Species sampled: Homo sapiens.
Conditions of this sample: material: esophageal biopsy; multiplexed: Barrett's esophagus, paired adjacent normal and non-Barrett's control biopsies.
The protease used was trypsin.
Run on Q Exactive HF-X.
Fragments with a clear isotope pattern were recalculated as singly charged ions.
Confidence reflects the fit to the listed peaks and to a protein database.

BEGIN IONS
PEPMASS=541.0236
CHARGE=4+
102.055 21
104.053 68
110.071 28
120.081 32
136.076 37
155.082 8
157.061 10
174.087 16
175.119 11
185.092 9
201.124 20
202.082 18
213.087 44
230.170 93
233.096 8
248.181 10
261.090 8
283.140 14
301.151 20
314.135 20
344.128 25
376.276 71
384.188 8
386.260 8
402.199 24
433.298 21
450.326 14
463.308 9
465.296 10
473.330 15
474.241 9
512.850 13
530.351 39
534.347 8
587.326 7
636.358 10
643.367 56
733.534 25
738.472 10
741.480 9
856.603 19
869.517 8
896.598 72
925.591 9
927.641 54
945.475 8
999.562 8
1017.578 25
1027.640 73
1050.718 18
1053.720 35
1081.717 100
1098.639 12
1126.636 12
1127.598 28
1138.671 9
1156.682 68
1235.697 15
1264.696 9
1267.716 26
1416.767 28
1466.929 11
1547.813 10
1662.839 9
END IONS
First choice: NSVTPDMMEEMYK(tmt)K(tmt)
Confidence in the match: confident, 99%
Elemental formula: C87[13C]8H155N19[15N]2O29S3
Calculated monoisotopic mass: 2160.0671 Da
Intensity explained: 58%
Bond coverage: 12 of 13
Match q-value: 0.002
Taxon: Homo sapiens
Residues whose order the peaks leave open: N1-S2
Annotation: {"tag ion": 230.170, "y4": 1027.640, "y3": 896.598, "y1": 376.276, "y5": 1156.682, "Imm-M": 104.053, "y6++": 643.367, "int PD": 213.087, "Imm-Y": 136.076, "y7": 1416.767, "y6-H2O": 1267.716, "y2": 733.534, "int PDM": 344.128, "b4": 402.199, "Imm-E": 102.055, "int VT": 201.124, "int TPD": 314.135, "b3": 301.151, "b2": 202.082, "a2": 174.087, "b3-H2O": 283.140, "y8": 1547.813, "y9": 1662.839, "y5-H2O": 1138.671, "int PD-CO": 185.092, "b4-H2O": 384.188, "int ME-CO": 233.096, "int ME": 261.090}